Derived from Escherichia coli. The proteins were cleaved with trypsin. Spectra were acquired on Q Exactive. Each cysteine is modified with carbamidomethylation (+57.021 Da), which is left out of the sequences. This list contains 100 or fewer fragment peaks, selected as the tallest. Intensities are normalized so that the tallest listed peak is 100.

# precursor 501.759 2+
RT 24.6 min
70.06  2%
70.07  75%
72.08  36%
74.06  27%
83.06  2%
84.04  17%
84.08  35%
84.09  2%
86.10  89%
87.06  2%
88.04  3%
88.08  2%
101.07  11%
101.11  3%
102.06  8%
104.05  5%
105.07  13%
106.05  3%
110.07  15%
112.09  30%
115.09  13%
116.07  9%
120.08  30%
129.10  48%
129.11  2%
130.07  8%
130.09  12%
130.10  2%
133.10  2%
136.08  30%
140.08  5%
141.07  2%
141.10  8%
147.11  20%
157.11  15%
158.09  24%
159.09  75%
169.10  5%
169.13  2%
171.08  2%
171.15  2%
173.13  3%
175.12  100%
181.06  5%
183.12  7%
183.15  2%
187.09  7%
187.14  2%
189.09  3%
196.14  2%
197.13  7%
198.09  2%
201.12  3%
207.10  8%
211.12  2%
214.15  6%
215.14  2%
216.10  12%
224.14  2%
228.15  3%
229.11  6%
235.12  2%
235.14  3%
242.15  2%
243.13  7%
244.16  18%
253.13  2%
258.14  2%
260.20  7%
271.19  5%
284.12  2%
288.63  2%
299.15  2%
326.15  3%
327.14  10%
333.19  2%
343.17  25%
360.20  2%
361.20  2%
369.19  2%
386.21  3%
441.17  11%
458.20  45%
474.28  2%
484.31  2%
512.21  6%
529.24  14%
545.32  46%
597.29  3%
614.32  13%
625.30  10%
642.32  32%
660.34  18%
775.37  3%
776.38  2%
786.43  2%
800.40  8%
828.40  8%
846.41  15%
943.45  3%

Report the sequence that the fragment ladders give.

Precursor neutral mass is 1001.503 Da (m/z 501.759, charge state 2+).

y series, C-terminal end first, starting from the mass of water plus a proton (19.018):
y1 175.12: +156.10 = R
y2 361.20: +186.08 = W
y3 474.28: +113.08 = L/I
y4 545.32: +71.04 = A
y5 660.34: +115.02 = D
y6 775.37: +115.03 = D
y7 846.41: +71.04 = A
Remainder from the last y ion to MH+: 156.10 = R

The b series goes from the N-terminus, and its starting value is a proton (1.007):
b2 228.15: +227.14 = a gap (could be A + R, or L/I + N, or Q + V, in either order)
b3 343.17: +115.02 = D
b4 458.20: +115.03 = D
b5 529.24: +71.04 = A
b6 642.32: +113.08 = L/I
b7 828.40: +186.08 = W
Delta mass, final b ion to full peptide (MH+ minus water): 156.10 = R

The matching sequence is RADDALWR, which has a calculated mass of 1001.504 Da. Caveat: nothing in these steps tells L from I.

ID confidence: confident, 99%
Annotated peaks: 175.12 -> y1, 361.20 -> y2, 474.28 -> y3, 545.32 -> y4, 660.34 -> y5, 775.37 -> y6, 846.41 -> y7, 228.15 -> b2, 343.17 -> b3, 458.20 -> b4, 529.24 -> b5, 642.32 -> b6, 828.40 -> b7, 157.11 -> y1-H2O, 158.09 -> y1-NH3, 211.12 -> b2-NH3, 326.15 -> b3-NH3, 441.17 -> b4-NH3, 512.21 -> b5-NH3, 625.30 -> b6-NH3, 129.11 -> a1, 614.32 -> a6, 800.40 -> a7, 86.10 -> imm L/I, 88.04 -> imm D, 112.09 -> imm R-NH3, 159.09 -> imm W